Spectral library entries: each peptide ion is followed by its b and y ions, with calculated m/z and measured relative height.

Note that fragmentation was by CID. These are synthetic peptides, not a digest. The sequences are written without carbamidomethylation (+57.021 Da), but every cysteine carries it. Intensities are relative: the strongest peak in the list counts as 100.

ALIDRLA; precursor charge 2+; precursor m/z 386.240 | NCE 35
185.128 ... 34 (b2)
294.179 ... 10 (y5++)
298.213 ... 9 (b3)
341.716 ... 6 (b6++)
350.721 ... 2 (y6++)
359.240 ... 2 (y3)
413.239 ... 1 (b4)
474.267 ... 23 (y4)
569.341 ... 2 (b5)
587.351 ... 100 (y5)
682.425 ... 5 (b6)

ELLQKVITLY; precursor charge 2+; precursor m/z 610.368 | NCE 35
182.081 ... 18 (y1)
243.134 ... 7 (b2)
295.165 ... 18 (y2)
356.218 ... 4 (b3)
396.213 ... 7 (y3)
432.763 ... 4 (y7++)
463.289 ... 19 (b8++)
484.277 ... 3 (b4)
489.305 ... 13 (y8++)
509.297 ... 13 (y4)
519.832 ... 100 (b9++)
545.847 ... 3 (y9++)
711.440 ... 3 (b6)
736.460 ... 7 (y6)
824.524 ... 19 (b7)
864.519 ... 6 (y7)
925.572 ... 20 (b8)
977.603 ... 7 (y8)
1038.656 ... 32 (b9)

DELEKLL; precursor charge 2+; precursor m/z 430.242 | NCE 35
132.102 ... 7 (y1)
245.186 ... 65 (y2)
308.207 ... 3 (y5++)
358.161 ... 17 (b3)
364.695 ... 3 (b6++)
373.281 ... 12 (y3)
487.203 ... 8 (b4)
502.324 ... 37 (y4)
615.298 ... 100 (b5)
728.383 ... 36 (b6)

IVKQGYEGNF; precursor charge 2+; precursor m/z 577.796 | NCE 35
213.160 ... 18 (b2)
280.129 ... 6 (y2)
337.151 ... 9 (y3)
341.255 ... 4 (b3)
466.193 ... 13 (y4)
469.313 ... 12 (b4)
471.719 ... 3 (y8++)
495.256 ... 16 (b9++)
521.254 ... 10 (y9++)
526.335 ... 13 (b5)
629.257 ... 7 (y5)
686.278 ... 5 (y6)
689.398 ... 12 (b6)
814.337 ... 31 (y7)
818.441 ... 16 (b7)
875.462 ... 5 (b8)
942.432 ... 100 (y8)
989.505 ... 4 (b9)
1041.500 ... 5 (y9)